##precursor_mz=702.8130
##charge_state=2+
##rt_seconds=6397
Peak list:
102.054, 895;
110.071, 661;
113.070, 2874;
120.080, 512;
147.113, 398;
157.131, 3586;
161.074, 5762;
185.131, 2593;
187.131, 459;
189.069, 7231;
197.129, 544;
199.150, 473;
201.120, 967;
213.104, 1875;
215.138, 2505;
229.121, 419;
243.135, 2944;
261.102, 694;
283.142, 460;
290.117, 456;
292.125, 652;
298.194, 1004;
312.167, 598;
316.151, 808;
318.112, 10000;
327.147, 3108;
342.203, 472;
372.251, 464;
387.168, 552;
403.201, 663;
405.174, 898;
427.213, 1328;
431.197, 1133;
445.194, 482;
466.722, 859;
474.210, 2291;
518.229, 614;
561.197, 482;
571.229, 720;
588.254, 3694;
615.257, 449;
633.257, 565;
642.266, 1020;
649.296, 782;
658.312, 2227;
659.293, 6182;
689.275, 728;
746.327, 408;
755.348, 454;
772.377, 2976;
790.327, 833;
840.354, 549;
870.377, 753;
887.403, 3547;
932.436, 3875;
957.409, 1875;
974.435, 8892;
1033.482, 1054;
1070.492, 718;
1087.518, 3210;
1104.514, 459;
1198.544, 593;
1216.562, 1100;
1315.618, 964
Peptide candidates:
* GMELSDLANFNGH, confident
Mods: none; Chemical formula: C59H89N17O21S; Observed mass: 1403.611 Da; Termini: one end was not made by the enzyme
Fragment assignments: Imm-E 102.054 | Imm-H 110.071 | Imm-F 120.080 | a2 161.074 | internal LA 185.131 | b2 189.069 | internal EL-CO 215.138 | internal DL 229.121 | internal EL 243.135 | a3 290.117 | internal LSD 316.151 | b3 318.112 | a4 403.201 | b4 431.197 | internal ELSD 445.194 | y4 474.210 | b5 518.229 | y5-NH3 571.229 | y5 588.254 | b6 633.257 | y6-NH3 642.266 | y6 659.293 | y7-NH3 755.348 | y7 772.377 | y8-NH3 870.377 | y8 887.403 | y9-NH3 957.409 | y9 974.435 | y10-NH3 1070.492 | y10 1087.518 | y11-H2O 1198.544 | y11 1216.562

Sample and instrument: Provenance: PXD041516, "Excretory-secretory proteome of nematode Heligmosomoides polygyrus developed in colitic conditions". Sample source (organism): Heligmosomoides polygyrus bakeri. Sample conditions: material: excretory-secretory products; time: L4 stage (6 days post infection). Digested with trypsin. Spectrometer: LTQ Orbitrap Elite.